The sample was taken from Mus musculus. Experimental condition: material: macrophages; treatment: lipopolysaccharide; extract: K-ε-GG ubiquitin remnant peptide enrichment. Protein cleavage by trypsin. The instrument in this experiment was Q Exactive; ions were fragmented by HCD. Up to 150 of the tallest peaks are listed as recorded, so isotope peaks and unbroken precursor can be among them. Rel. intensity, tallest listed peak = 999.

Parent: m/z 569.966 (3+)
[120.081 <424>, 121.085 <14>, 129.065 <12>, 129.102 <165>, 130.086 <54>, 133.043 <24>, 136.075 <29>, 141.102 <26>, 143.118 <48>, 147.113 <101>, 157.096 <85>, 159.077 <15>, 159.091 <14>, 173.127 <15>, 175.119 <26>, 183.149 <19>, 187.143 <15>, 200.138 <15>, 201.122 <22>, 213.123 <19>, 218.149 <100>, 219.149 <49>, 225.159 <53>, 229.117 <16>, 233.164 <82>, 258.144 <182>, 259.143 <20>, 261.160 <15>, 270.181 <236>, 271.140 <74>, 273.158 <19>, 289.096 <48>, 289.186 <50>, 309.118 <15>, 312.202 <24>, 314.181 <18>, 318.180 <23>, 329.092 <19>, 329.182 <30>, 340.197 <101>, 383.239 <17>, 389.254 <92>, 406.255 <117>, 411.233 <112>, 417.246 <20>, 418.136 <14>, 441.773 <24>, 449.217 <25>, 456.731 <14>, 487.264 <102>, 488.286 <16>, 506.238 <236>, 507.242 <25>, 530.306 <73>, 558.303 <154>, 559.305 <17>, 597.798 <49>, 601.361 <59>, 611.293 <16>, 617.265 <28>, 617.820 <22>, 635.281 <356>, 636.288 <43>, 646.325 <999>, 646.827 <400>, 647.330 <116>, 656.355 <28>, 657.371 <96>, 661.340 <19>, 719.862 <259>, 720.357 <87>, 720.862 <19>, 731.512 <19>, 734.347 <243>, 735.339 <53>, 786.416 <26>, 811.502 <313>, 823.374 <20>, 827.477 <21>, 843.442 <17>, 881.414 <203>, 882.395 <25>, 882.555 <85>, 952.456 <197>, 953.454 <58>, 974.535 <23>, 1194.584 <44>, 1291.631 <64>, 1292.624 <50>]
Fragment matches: 120.081 -> imm(F), 121.085 -> imm(F) 13C, 129.102 -> a2+, 130.086 -> y1-NH3+, 133.043 -> imm(C(cam)), 147.113 -> y1+, 157.096 -> b2+, 200.138 -> y2-H2O+, 201.122 -> y2-NH3+, 218.149 -> y2+, 229.117 -> VE internal, 233.164 -> IF-CO internal, 261.160 -> IF internal, 270.181 -> b3+, 289.096 -> GC(cam)A internal, 289.186 -> y3+, 312.202 -> PK(gg)-CO internal, 314.181 -> K(gg)A internal, 318.180 -> GIF internal, 340.197 -> PK(gg) internal, 389.254 -> a4+, 411.233 -> PK(gg)A internal, 417.246 -> b4+, 418.136 -> EGC(cam)A internal, 449.217 -> y4+, 487.264 -> FPK(gg) internal, 506.238 -> y5+, 507.242 -> y5+ 13C, 558.303 -> FPK(gg)A internal, 559.305 -> FPK(gg)A internal 13C, 597.798 -> y10++, 617.265 -> y6-H2O+, 635.281 -> y6+, 636.288 -> y6+ 13C, 646.325 -> y11++, 646.827 -> y11++ 13C, 647.330 -> y11++ 13C2, 657.371 -> PK(gg)AFV internal, 719.862 -> y12++, 734.347 -> y7+, 786.416 -> PK(gg)AFVE internal, 827.477 -> b7+, 881.414 -> y8+, 952.456 -> y9+, 953.454 -> y9+ 13C, 974.535 -> b8+, 1194.584 -> y10+, 1291.631 -> y11+, 1292.624 -> y11+ 13C
Match: VGIFPK(gg)AFVEGC(cam)AAK 0.99
PTMs: a diglycine remnant of ubiquitin on K6 and carbamidomethylation on C12 | Backbone bonds with an ion: 13 of 14 | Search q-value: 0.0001 | Species: Mus musculus | Order not fixed by the main ion series: V1-G2